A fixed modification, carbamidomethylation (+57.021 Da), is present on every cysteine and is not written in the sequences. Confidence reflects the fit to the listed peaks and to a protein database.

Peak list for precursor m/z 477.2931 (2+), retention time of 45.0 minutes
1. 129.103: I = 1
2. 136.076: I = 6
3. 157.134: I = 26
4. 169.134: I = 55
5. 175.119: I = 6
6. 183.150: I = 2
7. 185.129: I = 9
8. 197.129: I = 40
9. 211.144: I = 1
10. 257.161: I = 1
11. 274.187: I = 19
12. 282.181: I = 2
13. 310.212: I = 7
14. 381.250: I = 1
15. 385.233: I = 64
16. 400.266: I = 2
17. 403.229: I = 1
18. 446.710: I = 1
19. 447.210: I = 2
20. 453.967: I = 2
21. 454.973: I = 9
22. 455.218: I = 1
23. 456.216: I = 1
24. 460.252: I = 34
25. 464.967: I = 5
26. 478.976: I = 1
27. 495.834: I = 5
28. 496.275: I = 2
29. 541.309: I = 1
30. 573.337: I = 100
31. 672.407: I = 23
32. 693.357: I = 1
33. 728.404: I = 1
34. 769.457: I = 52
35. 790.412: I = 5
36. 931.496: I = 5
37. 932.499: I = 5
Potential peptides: {"ALPVIGEVR": "99%"}
PTMs: none; Monoisotopic mass: 952.5706 Da; Matched intensity: 89%; Taxon: Homo sapiens; Residues whose order the peaks leave open: A1-L2
Peak identities: 573.337: y5, 385.233: y7++, 169.134: int(PV-CO), 769.457: y7, 197.129: int(PV), 460.252: y4, 157.134: a2, 672.407: y6, 274.187: y2, 185.129: b2, 310.212: int(LPV), 175.119: y1, 496.275: int(PVIGE), 282.181: b3, 183.150: int(LP-CO), 381.250: b4, 403.229: y3, 257.161: y2-NH3, 211.144: int(LP)

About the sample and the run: The analysed material came from Homo sapiens. Frag. method: HCD.